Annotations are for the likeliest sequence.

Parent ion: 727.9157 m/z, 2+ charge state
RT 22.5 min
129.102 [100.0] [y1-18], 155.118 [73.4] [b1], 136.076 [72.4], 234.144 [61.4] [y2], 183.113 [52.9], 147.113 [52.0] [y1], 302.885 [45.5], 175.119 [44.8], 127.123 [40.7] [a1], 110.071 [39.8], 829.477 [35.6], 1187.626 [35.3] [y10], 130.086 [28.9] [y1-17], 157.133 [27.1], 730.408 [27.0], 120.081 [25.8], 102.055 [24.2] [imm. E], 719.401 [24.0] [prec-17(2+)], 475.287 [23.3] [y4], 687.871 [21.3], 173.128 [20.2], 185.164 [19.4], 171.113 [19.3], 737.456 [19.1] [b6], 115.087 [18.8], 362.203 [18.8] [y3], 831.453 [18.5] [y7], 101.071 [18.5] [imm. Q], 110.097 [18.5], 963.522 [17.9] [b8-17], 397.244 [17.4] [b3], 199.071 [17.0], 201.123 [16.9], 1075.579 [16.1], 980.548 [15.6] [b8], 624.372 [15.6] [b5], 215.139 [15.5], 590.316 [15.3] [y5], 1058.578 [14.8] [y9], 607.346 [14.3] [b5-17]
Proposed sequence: (+26)-KLEVQLQDLQSK 0.80

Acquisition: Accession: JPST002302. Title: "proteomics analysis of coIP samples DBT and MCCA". The specimen is from Mus musculus. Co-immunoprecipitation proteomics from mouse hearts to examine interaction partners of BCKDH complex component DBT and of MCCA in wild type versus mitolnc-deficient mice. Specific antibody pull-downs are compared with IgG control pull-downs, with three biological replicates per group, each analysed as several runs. Recorded for this sample: genotype: wild type; treatment: IgG control pull-down. Digestion enzyme: trypsin. Mass spectrometer Q Exactive, fragmentation HCD.